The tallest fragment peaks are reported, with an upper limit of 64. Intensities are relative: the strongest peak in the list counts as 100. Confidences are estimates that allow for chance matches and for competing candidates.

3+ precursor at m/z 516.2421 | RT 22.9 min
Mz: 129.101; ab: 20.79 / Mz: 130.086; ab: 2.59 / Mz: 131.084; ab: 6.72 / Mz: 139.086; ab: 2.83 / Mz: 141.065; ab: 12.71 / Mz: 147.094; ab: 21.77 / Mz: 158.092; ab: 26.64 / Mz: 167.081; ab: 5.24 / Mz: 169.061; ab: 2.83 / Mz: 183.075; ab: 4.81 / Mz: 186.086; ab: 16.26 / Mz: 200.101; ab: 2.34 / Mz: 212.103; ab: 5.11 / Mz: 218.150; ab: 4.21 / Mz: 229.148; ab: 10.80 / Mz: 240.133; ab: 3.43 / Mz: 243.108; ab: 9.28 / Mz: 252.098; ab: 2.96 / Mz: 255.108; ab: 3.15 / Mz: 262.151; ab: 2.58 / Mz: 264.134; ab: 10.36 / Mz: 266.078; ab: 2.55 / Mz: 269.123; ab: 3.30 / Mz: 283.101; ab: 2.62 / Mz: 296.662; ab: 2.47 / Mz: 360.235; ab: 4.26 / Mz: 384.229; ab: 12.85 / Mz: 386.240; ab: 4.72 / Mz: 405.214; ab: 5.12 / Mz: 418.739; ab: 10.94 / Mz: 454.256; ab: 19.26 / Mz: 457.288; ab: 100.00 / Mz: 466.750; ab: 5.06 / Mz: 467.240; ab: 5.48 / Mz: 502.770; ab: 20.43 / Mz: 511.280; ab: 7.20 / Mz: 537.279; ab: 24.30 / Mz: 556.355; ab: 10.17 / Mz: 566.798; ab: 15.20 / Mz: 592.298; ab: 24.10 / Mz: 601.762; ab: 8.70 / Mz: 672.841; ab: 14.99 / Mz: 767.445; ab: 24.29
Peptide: NANQNAS(ph)PNVPGKR (99%)
Mods: phosphorylation on S7
Formula: C59H100N23O24P
Theoretical neutral mass: 1545.7049 Da
Matched intensity: 52%
Protein: MAX gene-associated protein (MGA, Q8IWI9)
Taxon: Homo sapiens
Residues the ladder does not order: N1-A2, N3-S7, P8-N9, G12-R14
Annotation: 158.092 = a2, 169.061 = b2-NH3, 186.086 = b2, 212.103 = int PN, 229.148 = y4++, 243.108 = int NQ, 283.101 = b3-NH3, 360.235 = y3, 384.229 = y7++, 418.739 = y8-H3PO4++, 454.256 = y9-H3PO4++, 457.288 = y4, 511.280 = y10-H3PO4++, 556.355 = y5, 767.445 = y7

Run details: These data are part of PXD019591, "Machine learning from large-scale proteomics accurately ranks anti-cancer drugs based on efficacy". Sample organism: Homo sapiens. Conditions of this sample: material: cancer cell line. Proteins were cut into peptides with trypsin. Measurements were performed with Q Exactive Plus as the instrument.